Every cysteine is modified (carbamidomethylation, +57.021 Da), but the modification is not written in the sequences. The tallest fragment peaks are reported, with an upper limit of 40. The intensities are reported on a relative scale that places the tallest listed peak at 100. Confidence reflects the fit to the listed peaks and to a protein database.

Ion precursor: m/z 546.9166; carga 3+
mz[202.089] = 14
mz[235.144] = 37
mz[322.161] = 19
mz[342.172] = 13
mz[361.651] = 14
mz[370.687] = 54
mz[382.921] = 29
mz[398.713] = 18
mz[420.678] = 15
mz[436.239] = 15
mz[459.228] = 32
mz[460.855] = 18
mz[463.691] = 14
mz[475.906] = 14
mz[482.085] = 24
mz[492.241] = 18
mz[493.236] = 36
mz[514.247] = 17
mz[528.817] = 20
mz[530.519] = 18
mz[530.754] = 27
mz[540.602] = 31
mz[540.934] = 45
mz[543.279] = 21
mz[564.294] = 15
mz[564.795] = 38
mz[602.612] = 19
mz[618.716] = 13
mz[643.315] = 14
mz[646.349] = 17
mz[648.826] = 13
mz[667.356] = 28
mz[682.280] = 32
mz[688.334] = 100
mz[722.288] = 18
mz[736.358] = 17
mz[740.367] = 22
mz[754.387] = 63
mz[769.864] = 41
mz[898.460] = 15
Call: HYGYNSYSVSNSEK(+4.03) [speculative]
Neutral mass: 1637.728 Da
Assignments: 667.356 [y6]; 754.387 [y7]; 459.228 [y8^2]; 722.288 [b6]; 361.651 [b6^2]

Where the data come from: This one is from Homo sapiens. Experimental condition: treatment: vehicle (DMSO). Protease for the digest: trypsin. The peptide ions were fragmented by HCD; the mass spectrometer was Orbitrap Fusion Lumos.